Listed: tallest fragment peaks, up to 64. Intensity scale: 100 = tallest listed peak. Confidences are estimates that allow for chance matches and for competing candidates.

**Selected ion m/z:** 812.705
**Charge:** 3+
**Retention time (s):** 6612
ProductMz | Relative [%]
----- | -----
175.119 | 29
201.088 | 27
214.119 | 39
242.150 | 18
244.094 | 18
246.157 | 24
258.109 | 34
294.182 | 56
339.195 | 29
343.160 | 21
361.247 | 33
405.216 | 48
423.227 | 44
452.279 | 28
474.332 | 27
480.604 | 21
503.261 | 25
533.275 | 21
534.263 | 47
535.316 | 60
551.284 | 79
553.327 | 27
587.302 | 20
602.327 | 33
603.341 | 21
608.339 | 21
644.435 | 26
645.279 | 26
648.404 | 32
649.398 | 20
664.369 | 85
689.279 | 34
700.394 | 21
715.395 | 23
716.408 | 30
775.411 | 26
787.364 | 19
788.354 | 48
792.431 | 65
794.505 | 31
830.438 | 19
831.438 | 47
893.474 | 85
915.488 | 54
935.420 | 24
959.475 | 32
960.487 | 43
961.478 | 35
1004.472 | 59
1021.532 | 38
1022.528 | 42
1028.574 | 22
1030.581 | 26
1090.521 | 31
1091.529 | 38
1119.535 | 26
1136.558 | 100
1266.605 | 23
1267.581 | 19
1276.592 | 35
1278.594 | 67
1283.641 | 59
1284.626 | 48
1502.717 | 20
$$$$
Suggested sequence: AAAEGSSN(deam)VFSMFDQTQIQEFK, probability 0.90
Calculated mass: 2435.0951 Da
Explained intensity: 48%
Cleavages seen: 14 of 21
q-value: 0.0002
Explained peaks:
mz,ion
294.18,y(2)
423.23,y(3)
551.28,y(4)
664.37,y(5)
792.43,y(6)
893.47,y(7)
1021.53,y(8)
1136.56,y(9)
1283.64,y(10)
214.12,b(3)
343.16,b(4)
689.28,b(8)
788.35,b(9)
935.42,b(10)
405.22,y(3)-H2O
533.28,y(4)-H2O
534.26,y(4)-NH3
775.41,y(6)-NH3
1119.54,y(9)-NH3
1266.61,y(10)-NH3
201.09,int(AE)
242.15,int(QI)
244.09,int(DQ)
258.11,int(QE)
1022.53,y(8) isotope

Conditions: Biological source: Sus scrofa. Experimental condition: material: vocal fold; treatment: decellularized. Enzymatic digestion was performed using trypsin. Acquired on Orbitrap Fusion.